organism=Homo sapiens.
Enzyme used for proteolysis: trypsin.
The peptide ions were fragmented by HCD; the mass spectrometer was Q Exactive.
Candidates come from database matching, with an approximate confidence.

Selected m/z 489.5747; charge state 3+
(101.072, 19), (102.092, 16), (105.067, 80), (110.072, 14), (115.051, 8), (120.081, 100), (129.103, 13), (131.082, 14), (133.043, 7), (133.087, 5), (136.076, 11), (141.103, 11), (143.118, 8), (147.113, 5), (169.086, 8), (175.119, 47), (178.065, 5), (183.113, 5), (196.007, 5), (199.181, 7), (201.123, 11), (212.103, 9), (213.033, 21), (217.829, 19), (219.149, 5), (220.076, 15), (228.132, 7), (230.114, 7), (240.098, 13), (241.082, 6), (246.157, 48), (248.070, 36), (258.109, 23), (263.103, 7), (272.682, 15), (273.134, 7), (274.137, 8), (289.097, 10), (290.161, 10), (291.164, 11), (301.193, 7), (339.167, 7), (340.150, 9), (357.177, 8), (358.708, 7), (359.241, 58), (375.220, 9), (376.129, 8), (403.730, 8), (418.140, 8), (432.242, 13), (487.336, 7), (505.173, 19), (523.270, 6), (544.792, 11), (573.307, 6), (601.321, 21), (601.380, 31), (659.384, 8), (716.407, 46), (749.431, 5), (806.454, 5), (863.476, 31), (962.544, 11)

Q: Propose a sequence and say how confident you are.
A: SC[+57.0215]QEVFDK[+114.0429]LAR - 0.99

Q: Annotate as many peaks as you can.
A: 120.081 is immonium F | 359.241 is y3+ | 246.157 is y2+ | 175.119 is y1+ | 716.407 is y5+ | 248.070 is b2+ | 863.476 is y6+ | 601.380 is y4+ | 258.109 is int(QE) | 601.321 is y9-H2O++ | 101.072 is immonium Q | 505.173 is b4+ | 220.076 is a2+ | 432.242 is y6++ | 240.098 is int(QE-H2O) | 962.544 is y7+ | 289.097 is int(C[+57.0215]Q) | 357.177 is int(QEV) | 418.140 is int(C[+57.0215]QE) | 376.129 is b3+ | 230.114 is int(QE-CO) | 301.193 is y4++ | 358.708 is y5++ | 339.167 is int(QEV-H2O) | 263.103 is int(FD) | 133.043 is immonium C(cam)